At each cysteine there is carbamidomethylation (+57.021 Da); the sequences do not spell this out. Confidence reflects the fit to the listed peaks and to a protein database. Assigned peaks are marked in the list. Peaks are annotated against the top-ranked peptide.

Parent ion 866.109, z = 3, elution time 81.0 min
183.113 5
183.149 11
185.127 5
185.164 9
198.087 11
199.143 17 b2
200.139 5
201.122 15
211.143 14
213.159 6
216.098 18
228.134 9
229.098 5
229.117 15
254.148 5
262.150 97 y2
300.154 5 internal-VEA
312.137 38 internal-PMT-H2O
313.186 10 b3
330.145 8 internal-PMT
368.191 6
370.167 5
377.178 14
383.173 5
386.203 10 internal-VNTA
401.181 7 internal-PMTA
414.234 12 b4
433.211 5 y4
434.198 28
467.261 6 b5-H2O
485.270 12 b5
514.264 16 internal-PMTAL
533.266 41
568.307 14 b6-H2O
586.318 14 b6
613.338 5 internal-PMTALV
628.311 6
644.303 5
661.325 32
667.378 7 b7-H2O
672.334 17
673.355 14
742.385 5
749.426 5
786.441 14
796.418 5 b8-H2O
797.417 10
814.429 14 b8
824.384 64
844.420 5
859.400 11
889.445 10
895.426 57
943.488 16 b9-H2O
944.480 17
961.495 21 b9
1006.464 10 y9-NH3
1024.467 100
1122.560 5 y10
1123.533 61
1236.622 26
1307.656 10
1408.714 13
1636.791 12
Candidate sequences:
* VVNTATVEFPMTALVEAYQVGNSR 90%
Modified residues: none
Elemental formula: C114H182N30O37S
Calculated mass: 2595.3003 Da
Bonds covered: 10 of 23
Protein match: Uncharacterized protein (PTTT1_LOCUS37578, A0A8J9SBM9)
Species: Phaeodactylum tricornutum
Observed mass: 2595.305 Da
Order not shown by the fragments: V7-E8, P10-L14, V15-V20, G21-N22, S23-R24

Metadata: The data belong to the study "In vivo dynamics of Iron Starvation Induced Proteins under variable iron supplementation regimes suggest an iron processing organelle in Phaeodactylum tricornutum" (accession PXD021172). The sample originates from Phaeodactylum tricornutum. Conditions of this sample: material: cells. Enzyme: trypsin. Acquisition was done on Q Exactive Plus.